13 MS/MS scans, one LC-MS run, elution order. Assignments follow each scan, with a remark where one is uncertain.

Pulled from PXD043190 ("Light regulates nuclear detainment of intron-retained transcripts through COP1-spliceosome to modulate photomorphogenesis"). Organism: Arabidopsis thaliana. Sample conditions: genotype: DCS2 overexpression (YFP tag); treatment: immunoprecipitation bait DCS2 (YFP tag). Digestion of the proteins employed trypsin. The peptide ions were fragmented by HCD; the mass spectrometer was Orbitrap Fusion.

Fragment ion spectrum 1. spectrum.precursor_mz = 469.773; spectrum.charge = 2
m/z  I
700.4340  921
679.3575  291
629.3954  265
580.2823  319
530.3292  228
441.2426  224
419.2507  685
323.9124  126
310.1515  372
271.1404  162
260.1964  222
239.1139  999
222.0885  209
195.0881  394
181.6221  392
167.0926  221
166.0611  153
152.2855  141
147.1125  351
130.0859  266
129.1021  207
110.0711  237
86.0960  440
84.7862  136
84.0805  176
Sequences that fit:
1) THAVGNVLK (high)
Identified fragments:
147.1125  y1+
260.1964  y2+
530.3292  y5+
629.3954  y6+
700.4340  y7+
419.2507  y8++
239.1139  b2+
310.1515  b3+
580.2823  b6+
679.3575  b7+
129.1021  y1-H2O+
130.0859  y1-NH3+
271.1404  internal VGN
84.0805  immonium K-NH3
86.0960  immonium L/I
110.0711  immonium H

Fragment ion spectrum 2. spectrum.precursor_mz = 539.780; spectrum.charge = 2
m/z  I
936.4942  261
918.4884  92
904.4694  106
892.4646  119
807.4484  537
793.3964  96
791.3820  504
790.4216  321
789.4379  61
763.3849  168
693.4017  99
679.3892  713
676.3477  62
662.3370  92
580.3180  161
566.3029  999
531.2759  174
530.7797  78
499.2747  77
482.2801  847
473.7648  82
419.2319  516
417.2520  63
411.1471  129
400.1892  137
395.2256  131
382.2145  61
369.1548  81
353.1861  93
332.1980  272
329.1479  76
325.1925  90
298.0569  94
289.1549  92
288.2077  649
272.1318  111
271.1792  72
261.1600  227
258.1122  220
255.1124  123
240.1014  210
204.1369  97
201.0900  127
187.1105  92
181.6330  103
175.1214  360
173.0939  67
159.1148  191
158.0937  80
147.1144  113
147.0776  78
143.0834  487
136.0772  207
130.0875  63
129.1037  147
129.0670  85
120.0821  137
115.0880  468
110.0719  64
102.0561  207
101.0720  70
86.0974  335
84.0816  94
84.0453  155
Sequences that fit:
1) AAEQIFSAGGK (high)
Identified fragments:
147.1144  y1+
204.1369  y2+
261.1600  y3+
332.1980  y4+
419.2319  y5+
566.3029  y6+
679.3892  y7+
807.4484  y8+
936.4942  y9+
143.0834  b2+
272.1318  b3+
400.1892  b4+
129.1037  y1-H2O+
130.0875  y1-NH3+
187.1105  y2-NH3+
789.4379  y8-H2O+
790.4216  y8-NH3+
395.2256  y8-H2O++
918.4884  y9-H2O+
115.0880  a2+
530.7797  parent-H2O++
531.2759  parent-NH3++
129.0670  internal AG
173.0939  internal AE-CO
201.0900  internal AE
240.1014  internal EQ-H2O
258.1122  internal EQ
84.0453  immonium E-H2O
84.0816  immonium K-NH3
86.0974  immonium L/I
101.0720  immonium Q
102.0561  immonium E
120.0821  immonium F

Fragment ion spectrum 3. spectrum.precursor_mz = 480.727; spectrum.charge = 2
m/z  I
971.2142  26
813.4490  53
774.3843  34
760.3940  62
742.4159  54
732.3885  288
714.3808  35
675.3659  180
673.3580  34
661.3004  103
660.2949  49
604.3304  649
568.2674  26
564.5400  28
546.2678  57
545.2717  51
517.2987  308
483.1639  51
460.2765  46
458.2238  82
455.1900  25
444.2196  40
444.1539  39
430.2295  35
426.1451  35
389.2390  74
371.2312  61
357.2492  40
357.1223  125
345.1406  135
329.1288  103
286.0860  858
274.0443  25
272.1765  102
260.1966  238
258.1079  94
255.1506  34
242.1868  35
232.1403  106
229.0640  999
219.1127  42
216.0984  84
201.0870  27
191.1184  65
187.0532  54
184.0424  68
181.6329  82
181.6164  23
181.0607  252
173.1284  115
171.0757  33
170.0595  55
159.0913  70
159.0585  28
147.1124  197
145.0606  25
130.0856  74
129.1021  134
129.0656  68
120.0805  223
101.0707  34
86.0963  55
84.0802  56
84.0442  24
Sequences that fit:
1) MN[-17.0265]GASGAELK (medium)
Identified fragments:
147.1124  y1+
260.1966  y2+
389.2390  y3+
460.2765  y4+
517.2987  y5+
604.3304  y6+
675.3659  y7+
732.3885  y8+
229.0640  b2+
286.0860  b3+
357.1223  b4+
444.1539  b5+
129.1021  y1-H2O+
130.0856  y1-NH3+
242.1868  y2-H2O+
371.2312  y3-H2O+
714.3808  y8-H2O+
426.1451  b5-H2O+
483.1639  b6-H2O+
329.1288  a4+
101.0707  internal GA-CO
129.0656  internal GA
145.0606  internal SG
201.0870  internal AE
216.0984  internal GAS
258.1079  internal GAE
345.1406  internal SGAE
84.0442  immonium E-H2O
84.0802  immonium K-NH3
86.0963  immonium L/I

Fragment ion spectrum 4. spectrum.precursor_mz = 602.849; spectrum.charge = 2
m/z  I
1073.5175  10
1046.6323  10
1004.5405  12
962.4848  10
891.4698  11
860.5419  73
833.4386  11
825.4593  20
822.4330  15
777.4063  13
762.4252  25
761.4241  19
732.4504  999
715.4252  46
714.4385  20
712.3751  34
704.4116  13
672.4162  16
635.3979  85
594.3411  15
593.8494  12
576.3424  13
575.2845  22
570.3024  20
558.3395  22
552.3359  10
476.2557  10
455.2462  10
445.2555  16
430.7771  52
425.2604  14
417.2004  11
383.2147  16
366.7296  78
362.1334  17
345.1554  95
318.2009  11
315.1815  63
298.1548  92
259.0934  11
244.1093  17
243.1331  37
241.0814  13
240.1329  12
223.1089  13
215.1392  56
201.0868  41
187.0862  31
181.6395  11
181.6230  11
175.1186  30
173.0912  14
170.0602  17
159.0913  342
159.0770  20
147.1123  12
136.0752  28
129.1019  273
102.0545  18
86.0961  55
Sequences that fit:
1) TGWKPPLHIR (high)
Source protein: DEAD-box ATP-dependent RNA helicase 35 (RH35, Q9LU46)
Protein positions: 109-118
Identified fragments:
175.1186  y1+
425.2604  y3+
635.3979  y5+
318.2009  y5++
732.4504  y6+
366.7296  y6++
860.5419  y7+
430.7771  y7++
1046.6323  y8+
159.0770  b2+
345.1554  b3+
570.3024  b5+
715.4252  y6-NH3+
455.2462  b4-H2O+
762.4252  b7-H2O+
593.8494  parent-H2O++
594.3411  parent-NH3++
244.1093  internal GW
315.1815  internal WK
445.2555  internal PPLH
558.3395  internal PPLHI
86.0961  immonium L/I
159.0913  immonium W

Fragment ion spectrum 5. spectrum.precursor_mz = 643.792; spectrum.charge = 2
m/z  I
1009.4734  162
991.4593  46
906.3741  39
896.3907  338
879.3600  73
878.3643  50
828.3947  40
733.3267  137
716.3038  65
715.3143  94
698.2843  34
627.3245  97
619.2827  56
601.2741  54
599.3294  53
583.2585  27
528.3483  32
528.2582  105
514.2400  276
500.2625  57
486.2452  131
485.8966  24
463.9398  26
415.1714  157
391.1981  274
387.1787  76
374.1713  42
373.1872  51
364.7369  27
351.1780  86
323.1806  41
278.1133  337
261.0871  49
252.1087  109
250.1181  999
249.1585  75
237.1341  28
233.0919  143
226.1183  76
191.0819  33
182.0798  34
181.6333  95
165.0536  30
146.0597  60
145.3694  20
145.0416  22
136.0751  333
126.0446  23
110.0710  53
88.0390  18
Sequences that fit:
1) NYIYGGHVSNY (high)
Identified fragments:
182.0798  y1+
619.2827  y5+
733.3267  y7+
896.3907  y8+
1009.4734  y9+
278.1133  b2+
391.1981  b3+
991.4593  b9+
601.2741  y5-H2O+
715.3143  y7-H2O+
716.3038  y7-NH3+
879.3600  y8-NH3+
261.0871  b2-NH3+
373.1872  b3-H2O+
374.1713  b3-NH3+
250.1181  a2+
237.1341  internal HV
252.1087  internal GGH
351.1780  internal GGHV
415.1714  internal YGGH
110.0710  immonium H
136.0751  immonium Y

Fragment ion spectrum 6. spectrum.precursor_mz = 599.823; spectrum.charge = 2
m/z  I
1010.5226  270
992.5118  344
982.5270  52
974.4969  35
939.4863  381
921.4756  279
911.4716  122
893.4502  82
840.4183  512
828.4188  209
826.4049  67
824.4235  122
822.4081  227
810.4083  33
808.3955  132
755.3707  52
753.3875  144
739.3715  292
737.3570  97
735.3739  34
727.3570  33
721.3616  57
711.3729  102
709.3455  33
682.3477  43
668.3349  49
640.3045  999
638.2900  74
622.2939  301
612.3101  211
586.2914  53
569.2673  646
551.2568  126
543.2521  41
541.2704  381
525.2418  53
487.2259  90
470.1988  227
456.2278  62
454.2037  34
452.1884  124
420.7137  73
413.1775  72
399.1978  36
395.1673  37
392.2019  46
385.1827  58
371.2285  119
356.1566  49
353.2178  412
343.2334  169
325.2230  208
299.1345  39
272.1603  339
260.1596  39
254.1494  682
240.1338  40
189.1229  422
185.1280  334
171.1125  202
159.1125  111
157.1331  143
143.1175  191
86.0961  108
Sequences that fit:
1) LASVPSGGGGGVAVA (fairly high)
Identified fragments:
189.1229  y2+
260.1596  y3+
828.4188  y11+
185.1280  b2+
272.1603  b3+
371.2285  b4+
840.4183  b11+
939.4863  b12+
1010.5226  b13+
171.1125  y2-H2O+
810.4083  y11-H2O+
254.1494  b3-H2O+
353.2178  b4-H2O+
822.4081  b11-H2O+
921.4756  b12-H2O+
992.5118  b13-H2O+
157.1331  a2+
343.2334  a4+
982.5270  a13+
299.1345  internal PSGG
356.1566  internal PSGGG
413.1775  internal PSGGGG
86.0961  immonium L/I

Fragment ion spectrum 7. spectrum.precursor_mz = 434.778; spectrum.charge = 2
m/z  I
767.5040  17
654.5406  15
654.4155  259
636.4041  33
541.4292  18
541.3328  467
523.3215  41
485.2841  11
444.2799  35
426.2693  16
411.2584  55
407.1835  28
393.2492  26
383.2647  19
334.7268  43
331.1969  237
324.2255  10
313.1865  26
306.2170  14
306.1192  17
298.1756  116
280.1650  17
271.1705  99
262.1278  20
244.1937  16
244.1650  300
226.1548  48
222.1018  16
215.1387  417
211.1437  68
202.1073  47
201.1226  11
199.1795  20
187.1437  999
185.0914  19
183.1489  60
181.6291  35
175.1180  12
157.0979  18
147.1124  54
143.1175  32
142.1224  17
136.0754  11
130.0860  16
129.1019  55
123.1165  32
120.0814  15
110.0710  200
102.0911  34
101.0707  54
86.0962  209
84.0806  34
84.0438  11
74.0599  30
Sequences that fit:
1) TLLPLSPK (high)
Identified fragments:
147.1124  y1+
244.1650  y2+
331.1969  y3+
444.2799  y4+
541.3328  y5+
271.1705  y5++
654.4155  y6+
767.5040  y7+
215.1387  b2+
129.1019  y1-H2O+
130.0860  y1-NH3+
226.1548  y2-H2O+
313.1865  y3-H2O+
523.3215  y5-H2O+
636.4041  y6-H2O+
74.0599  a1+
187.1437  a2+
426.2693  parent-NH3++
157.0979  internal SP-CO
183.1489  internal LP-CO
185.0914  internal SP
201.1226  internal LS
211.1437  internal LP
280.1650  internal PLS-H2O
298.1756  internal PLS
324.2255  internal LLP
411.2584  internal LPLS
84.0806  immonium K-NH3
86.0962  immonium L/I

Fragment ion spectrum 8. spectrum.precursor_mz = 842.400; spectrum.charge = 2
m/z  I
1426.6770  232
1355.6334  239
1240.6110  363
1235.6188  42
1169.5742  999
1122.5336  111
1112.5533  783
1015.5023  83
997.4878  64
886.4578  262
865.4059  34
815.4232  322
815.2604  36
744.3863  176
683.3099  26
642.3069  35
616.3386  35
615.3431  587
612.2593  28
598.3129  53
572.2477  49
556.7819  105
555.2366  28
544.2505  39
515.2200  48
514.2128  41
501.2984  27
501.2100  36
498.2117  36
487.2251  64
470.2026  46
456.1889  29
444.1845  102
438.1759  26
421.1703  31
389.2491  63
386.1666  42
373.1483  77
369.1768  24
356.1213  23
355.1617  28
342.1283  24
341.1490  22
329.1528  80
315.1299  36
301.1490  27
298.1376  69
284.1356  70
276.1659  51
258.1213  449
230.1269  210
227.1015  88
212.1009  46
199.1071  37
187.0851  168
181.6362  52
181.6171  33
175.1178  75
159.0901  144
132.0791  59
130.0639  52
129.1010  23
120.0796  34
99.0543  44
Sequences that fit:
1) AWADAGPEAAEPEITR (high)
Identified fragments:
175.1178  y1+
276.1659  y2+
389.2491  y3+
615.3431  y5+
744.3863  y6+
815.4232  y7+
886.4578  y8+
1015.5023  y9+
1112.5533  y10+
556.7819  y10++
1169.5742  y11+
1240.6110  y12+
1355.6334  y13+
1426.6770  y14+
258.1213  b2+
444.1845  b4+
515.2200  b5+
572.2477  b6+
598.3129  y5-NH3+
997.4878  y9-H2O+
230.1269  a2+
487.2251  a5+
544.2505  a6+
199.1071  internal PE-CO
227.1015  internal PE
298.1376  internal PEA
315.1299  internal ADAG
355.1617  internal AGPE
369.1768  internal PEAA
373.1483  internal WAD
159.0901  immonium W

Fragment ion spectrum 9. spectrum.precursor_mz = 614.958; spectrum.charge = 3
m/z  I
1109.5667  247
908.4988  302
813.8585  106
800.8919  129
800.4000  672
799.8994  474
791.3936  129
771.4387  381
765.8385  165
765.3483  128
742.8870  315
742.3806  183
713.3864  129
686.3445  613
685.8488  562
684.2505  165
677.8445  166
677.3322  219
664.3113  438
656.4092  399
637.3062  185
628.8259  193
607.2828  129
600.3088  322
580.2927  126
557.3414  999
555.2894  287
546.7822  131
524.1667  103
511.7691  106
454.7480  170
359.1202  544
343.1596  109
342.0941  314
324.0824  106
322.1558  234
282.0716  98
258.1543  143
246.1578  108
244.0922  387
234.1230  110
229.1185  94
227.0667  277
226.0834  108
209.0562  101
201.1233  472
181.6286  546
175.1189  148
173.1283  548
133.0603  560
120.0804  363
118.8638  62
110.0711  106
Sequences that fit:
1) DQDIN[+0.9840]FSNHDVPLTAR (fairly high)
Identified fragments:
175.1189  y1+
246.1578  y2+
557.3414  y5+
656.4092  y6+
771.4387  y7+
908.4988  y8+
454.7480  y8++
511.7691  y9++
1109.5667  y10+
555.2894  y10++
628.8259  y11++
686.3445  y12++
742.8870  y13++
800.4000  y14++
244.0922  b2+
359.1202  b3+
546.7822  y10-NH3++
677.3322  y12-H2O++
791.3936  y14-H2O++
226.0834  b2-H2O+
227.0667  b2-NH3+
342.0941  b3-NH3+
201.1233  internal DI-CO
229.1185  internal DI
110.0711  immonium H
120.0804  immonium F

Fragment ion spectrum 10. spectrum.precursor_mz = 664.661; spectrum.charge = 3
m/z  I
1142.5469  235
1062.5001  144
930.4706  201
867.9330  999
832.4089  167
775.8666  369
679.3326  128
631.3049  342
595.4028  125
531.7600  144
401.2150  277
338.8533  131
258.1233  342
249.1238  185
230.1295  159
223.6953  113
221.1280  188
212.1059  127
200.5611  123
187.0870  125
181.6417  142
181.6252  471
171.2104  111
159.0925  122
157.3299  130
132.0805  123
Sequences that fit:
1) AWAIHRDPDLWTEPER (fairly high)
Identified fragments:
401.2150  y3+
631.3049  y5+
930.4706  y7+
1142.5469  y9+
775.8666  y12++
832.4089  y13++
867.9330  y14++
258.1233  b2+
1062.5001  b9+
531.7600  b9++
230.1295  a2+
159.0925  immonium W

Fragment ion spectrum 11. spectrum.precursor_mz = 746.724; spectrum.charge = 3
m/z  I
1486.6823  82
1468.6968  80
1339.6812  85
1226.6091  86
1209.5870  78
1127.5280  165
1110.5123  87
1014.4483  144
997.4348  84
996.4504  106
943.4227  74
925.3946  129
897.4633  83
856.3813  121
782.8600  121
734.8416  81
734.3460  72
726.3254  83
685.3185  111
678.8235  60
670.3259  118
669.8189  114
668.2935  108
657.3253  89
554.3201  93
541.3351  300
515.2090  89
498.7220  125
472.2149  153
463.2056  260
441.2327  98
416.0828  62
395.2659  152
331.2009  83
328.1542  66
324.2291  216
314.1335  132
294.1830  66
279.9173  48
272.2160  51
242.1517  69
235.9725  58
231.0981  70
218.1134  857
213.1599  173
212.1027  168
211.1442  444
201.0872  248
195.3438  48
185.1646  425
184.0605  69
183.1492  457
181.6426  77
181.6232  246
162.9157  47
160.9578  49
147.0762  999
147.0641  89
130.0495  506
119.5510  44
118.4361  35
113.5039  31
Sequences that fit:
1) LVPTDNSGLGNSALQTEPIIAQ (fairly high)
Identified fragments:
147.0762  y1+
218.1134  y2+
331.2009  y3+
541.3351  y5+
213.1599  b2+
897.4633  b9+
1226.6091  b13+
1339.6812  b14+
130.0495  y1-NH3+
201.0872  y2-NH3+
1209.5870  b13-NH3+
185.1646  a2+
183.1492  internal PI-CO
211.1442  internal PI
231.0981  internal TE
242.1517  internal LQ
314.1335  internal PTD
324.2291  internal PII
395.2659  internal PIIA
441.2327  internal TEPI
515.2090  internal PTDNS

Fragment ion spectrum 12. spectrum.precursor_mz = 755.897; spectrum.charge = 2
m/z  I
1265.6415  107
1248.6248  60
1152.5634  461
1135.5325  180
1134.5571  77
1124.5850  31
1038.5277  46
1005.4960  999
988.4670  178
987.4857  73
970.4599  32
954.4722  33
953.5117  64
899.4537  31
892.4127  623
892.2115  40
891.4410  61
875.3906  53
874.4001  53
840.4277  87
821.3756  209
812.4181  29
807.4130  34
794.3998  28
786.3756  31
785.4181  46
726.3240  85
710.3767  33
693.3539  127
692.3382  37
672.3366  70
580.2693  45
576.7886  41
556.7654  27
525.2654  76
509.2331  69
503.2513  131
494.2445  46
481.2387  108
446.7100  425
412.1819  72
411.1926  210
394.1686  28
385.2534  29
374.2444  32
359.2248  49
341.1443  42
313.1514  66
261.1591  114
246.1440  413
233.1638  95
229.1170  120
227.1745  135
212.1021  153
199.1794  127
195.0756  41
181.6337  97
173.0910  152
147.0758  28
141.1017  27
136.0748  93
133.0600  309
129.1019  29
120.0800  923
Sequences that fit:
1) NPTPAPNEALFLLN (high)
Identified fragments:
133.0600  y1+
246.1440  y2+
359.2248  y3+
212.1021  b2+
313.1514  b3+
481.2387  b5+
692.3382  b7+
821.3756  b8+
892.4127  b9+
1005.4960  b10+
1152.5634  b11+
1265.6415  b12+
229.1170  y2-NH3+
195.0756  b2-NH3+
874.4001  b9-H2O+
875.3906  b9-NH3+
987.4857  b10-H2O+
988.4670  b10-NH3+
1134.5571  b11-H2O+
1135.5325  b11-NH3+
1248.6248  b12-NH3+
199.1794  internal LL-CO
227.1745  internal LL
233.1638  internal LF-CO
261.1591  internal LF
341.1443  internal PNE
374.2444  internal LFL
412.1819  internal APNE
509.2331  internal PAPNE
525.2654  internal PNEAL
580.2693  internal PAPNEA
672.3366  internal PNEALF
120.0800  immonium F

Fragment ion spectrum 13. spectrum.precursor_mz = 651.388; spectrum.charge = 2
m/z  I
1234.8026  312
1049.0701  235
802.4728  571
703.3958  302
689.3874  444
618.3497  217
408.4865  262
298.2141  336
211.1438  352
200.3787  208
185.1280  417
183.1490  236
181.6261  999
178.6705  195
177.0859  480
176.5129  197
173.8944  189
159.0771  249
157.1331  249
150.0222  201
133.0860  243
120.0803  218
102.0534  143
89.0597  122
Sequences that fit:
1) LAIIEYVPLLAS (fairly high)
Source protein: Serine/threonine-protein phosphatase 2A 65 kDa regulatory subunit A alpha isoform (PP2AA1, Q38845)
Protein positions: 415-426
Identified fragments:
177.0859  y2+
185.1280  b2+
298.2141  b3+
703.3958  b6+
802.4728  b7+
159.0771  y2-H2O+
157.1331  a2+
102.0534  immonium E